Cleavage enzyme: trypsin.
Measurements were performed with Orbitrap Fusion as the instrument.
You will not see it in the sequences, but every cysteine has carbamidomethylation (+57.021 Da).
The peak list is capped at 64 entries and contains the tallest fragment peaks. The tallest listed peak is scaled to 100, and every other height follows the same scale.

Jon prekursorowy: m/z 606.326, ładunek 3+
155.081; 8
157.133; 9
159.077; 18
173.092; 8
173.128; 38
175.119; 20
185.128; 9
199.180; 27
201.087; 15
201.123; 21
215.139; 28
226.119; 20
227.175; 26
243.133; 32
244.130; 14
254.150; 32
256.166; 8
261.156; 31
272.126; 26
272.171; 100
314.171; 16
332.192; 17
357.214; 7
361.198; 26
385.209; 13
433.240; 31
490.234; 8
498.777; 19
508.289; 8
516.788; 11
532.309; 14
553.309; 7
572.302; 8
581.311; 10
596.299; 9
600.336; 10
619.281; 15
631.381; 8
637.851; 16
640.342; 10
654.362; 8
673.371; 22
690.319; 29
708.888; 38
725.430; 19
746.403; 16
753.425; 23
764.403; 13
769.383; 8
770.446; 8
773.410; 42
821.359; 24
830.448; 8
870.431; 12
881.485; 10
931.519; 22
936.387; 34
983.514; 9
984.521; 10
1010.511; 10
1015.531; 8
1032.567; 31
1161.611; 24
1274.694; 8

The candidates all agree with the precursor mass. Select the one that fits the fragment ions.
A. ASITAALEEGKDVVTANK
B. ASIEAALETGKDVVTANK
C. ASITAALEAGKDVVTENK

B: ASIEAALETGKDVVTANK.

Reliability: almost certain
Identified fragments:
159.077	b2
244.130	y2-NH3
254.150	b3-H2O
256.166	int AAL
261.156	y2
272.126	int EAA
314.171	int IEA
332.192	y3
385.209	int IEAA
433.240	y4
516.788	y10^2+
532.309	y5
572.302	y11-H2O^2+
581.311	y11^2+
631.381	y6
637.851	y12^2+
673.371	y13^2+
708.888	y14^2+
746.403	y7
764.403	y15-H2O^2+
773.410	y15^2+
931.519	y9
1032.567	y10
1161.611	y11
1274.694	y12
Another precursor seems to contribute: APIRDSLKDMAEEWR/3 at m/z 606.30, with y1 175.119, y2 361.198, b5 553.309, y4 619.281, b6 640.342, y5 690.319, b7 753.425, y6 821.359, y7 936.387